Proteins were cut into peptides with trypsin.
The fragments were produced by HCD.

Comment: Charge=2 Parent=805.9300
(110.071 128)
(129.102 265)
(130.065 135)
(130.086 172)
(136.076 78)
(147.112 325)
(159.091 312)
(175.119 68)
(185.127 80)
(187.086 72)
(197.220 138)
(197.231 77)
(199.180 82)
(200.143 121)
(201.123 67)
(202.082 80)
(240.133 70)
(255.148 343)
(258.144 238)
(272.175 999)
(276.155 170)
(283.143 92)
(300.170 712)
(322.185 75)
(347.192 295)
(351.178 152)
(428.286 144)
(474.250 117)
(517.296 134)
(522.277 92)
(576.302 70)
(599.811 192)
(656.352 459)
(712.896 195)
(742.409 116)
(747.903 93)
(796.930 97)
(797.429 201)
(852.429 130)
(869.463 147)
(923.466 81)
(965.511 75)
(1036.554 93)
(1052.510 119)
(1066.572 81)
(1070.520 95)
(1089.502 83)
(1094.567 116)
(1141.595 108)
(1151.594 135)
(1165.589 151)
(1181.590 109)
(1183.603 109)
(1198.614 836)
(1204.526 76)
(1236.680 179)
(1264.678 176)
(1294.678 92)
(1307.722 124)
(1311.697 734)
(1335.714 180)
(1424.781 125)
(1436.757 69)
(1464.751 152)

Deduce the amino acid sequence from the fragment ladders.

Precursor at m/z 805.9300 and 2+, hence neutral mass 1609.845 Da.

y series, reading in from the C-terminus, initial value water plus a proton (19.018):
y1 147.112: +128.094 = K
y2 276.155: +129.043 = E
y3 347.192: +71.037 = A
y5 517.296: +170.104 = tentatively A + V, or G + L/I, order unknown
y7 742.409: +225.113 = tentatively P + Q, order unknown
y? 1141.595: +399.186 = a gap (residues unknown)
y? 1198.614: +57.019 = G
y? 1311.697: +113.083 = L/I
y? 1424.781: +113.084 = L/I
MH+ - last y ion: 186.07 = W

For the b series, read from the N-terminus and start from a proton (1.007):
b2 300.170: +299.163 = tentatively L/I + W, order unknown
b? 869.463: +569.293 = a gap (residues unknown)
b? 1094.567: +225.104 = tentatively P + Q, order unknown
b? 1151.594: +57.027 = G
b? 1264.678: +113.084 = L/I
b? 1335.714: +71.036 = A
b? 1464.751: +129.037 = E
(MH+ - H2O) less the final b ion: 128.09 = K

So far the sequence reads WLLG<399.186><225.104>GLAEK, with masses in place of the unread parts. Leu and Ile weigh the same, so both are written L.

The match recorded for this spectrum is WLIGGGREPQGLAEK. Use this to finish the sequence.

GGRE weighs 399.187, for the gap of 399.186.
PQ weighs 225.111, for the gap of 225.104.
The whole peptide comes to 1609.858 Da, against 1609.845 measured.

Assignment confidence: 99%
Peak annotations: a2 = 272.175; y12 = 1198.614; y13 = 1311.697; b2 = 300.170; y13^2+ = 656.352; y1 = 147.112; imm(W) = 159.091; y3 = 347.192; y1-H2O = 129.102; y2-H2O = 258.144; y14^2+ = 712.896; y12^2+ = 599.811; b13 = 1335.714; a12 = 1236.680; b12 = 1264.678; y1-NH3 = 130.086; y2 = 276.155; b14 = 1464.751; b8 = 869.463; b11 = 1151.594; y5 = 517.296; b8-NH3 = 852.429; y14 = 1424.781; a13 = 1307.722; y7 = 742.409; b10 = 1094.567; y12-NH3 = 1181.590; y11 = 1141.595; prec-H2O^2+ = 796.930; y13-NH3 = 1294.678; a10 = 1066.572; internal LA = 185.127; b11^2+ = 576.302; a14 = 1436.757